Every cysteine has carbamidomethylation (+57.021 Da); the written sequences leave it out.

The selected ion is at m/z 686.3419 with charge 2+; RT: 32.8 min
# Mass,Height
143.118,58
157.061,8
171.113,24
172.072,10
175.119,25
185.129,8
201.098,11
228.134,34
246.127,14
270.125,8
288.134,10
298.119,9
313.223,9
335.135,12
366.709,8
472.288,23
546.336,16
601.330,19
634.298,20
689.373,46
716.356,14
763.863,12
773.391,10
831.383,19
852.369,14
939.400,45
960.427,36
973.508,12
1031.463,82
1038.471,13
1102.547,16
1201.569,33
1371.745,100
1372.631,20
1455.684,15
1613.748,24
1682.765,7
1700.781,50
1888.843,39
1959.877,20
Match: AVGIAEDDEPLSR
How sure: 0.99
Theoretical neutral mass: 1370.6678 Da | Explained intensity: 38% | From protein: Uncharacterized protein (LOC112275526, A0A2K1IIS2) | Precursor neutral mass: 1370.669 Da
Peak annotations:
- 143.118: a2
- 171.113: b2
- 175.119: y1
- 228.134: b3
- 472.288: y4
- 601.330: y5
- 716.356: y6
- 831.383: y7
- 960.427: y8
- 1031.463: y9
- 1201.569: y11

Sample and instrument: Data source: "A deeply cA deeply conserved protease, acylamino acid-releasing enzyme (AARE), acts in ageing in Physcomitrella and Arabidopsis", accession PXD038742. Protonema extracts; anti-GFP (GFP-Trap) immunoprecipitation of Citrine-tagged AARE; SDS-PAGE band excision or on-bead trypsin digestion, C18 StageTips; nanoLC-MS/MS on Orbitrap Q Exactive Plus; Mascot and MaxQuant label-free quantification. Experimental condition: organism: Physcomitrella patens. The peptides come from proteins digested with trypsin.